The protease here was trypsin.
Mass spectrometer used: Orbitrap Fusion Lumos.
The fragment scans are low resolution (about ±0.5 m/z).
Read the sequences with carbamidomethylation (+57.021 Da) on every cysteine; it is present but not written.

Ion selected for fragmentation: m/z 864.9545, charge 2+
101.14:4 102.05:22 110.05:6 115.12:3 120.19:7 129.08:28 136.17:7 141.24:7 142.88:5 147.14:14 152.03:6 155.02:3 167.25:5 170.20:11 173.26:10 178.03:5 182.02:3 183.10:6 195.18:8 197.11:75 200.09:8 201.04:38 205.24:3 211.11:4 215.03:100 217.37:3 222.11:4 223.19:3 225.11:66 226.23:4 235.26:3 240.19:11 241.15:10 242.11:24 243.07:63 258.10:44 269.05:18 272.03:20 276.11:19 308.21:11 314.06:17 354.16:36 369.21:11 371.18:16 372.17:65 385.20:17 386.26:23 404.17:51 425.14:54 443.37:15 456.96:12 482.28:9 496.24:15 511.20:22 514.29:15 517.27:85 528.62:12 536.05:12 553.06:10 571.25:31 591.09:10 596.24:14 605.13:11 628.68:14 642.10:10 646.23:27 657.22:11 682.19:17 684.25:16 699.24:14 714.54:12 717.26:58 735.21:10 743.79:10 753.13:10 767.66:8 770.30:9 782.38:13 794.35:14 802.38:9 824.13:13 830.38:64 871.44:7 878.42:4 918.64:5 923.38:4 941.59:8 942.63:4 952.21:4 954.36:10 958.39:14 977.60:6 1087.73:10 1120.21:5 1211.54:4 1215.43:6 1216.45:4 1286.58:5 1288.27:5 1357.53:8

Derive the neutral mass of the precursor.
The m/z less the proton mass (1.00728), all multiplied by 2, is 1727.894 Da.

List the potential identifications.
#1 ELEAAQEQLAELKEK: 99%

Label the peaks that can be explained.
147.14  y1
276.11  y2
404.17  y3
517.27  y4
646.23  y5
717.26  y6
830.38  y7
958.39  y8
1286.58  y11
1357.53  y12
743.79  y13++
243.07  b2
372.17  b3
514.29  b5
642.10  b6
129.08  y1-H2O
258.10  y2-H2O
699.24  y6-H2O
225.11  b2-H2O
354.16  b3-H2O
425.14  b4-H2O
496.24  b5-H2O
102.05  a1
215.03  a2
871.44  a8